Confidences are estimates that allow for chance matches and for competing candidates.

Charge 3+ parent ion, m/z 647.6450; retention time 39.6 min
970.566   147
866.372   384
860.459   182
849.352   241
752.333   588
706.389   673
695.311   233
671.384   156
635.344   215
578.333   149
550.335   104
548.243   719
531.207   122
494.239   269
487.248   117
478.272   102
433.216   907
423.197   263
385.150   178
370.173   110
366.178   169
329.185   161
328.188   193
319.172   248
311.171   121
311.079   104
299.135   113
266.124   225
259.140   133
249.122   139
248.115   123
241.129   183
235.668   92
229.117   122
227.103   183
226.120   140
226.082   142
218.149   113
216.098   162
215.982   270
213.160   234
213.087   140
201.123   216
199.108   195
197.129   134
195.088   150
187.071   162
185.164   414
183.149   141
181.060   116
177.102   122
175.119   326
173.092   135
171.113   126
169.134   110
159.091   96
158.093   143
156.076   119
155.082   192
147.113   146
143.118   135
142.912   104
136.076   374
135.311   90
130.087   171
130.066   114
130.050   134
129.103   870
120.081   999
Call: VIDLHGAPGSQNGFDNSGR (near certain)
Modified residues: none; Theoretical neutral mass: 1939.9137 Da; Precursor mass error: -0.2 ppm; Matched intensity: 56%; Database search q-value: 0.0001
Assigned peaks: imm. F = 120.081 | int. PG = 155.082 | y1-NH3 = 158.093 | y1 = 175.119 | a2 = 185.164 | int. HG = 195.088 | int. ID-CO = 201.123 | b2 = 213.160 | int. SQ = 216.098 | int. GAP = 226.120 | int. ID = 229.117 | int. HGA = 266.124 | y3 = 319.172 | b3 = 328.188 | int. DLH = 366.178 | int. PGSQ = 370.173 | int. DLHG = 423.197 | y4 = 433.216 | y5 = 548.243 | a5 = 550.335 | b5 = 578.333 | b6 = 635.344 | y6 = 695.311 | b7 = 706.389 | y7 = 752.333 | y8-NH3 = 849.352 | b9 = 860.459 | y8 = 866.372

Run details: The sample: material: conidial surface peptides (trypsin shaving); medium: potato dextrose agar. Enzyme used for proteolysis: trypsin. Instrument: Q Exactive HF.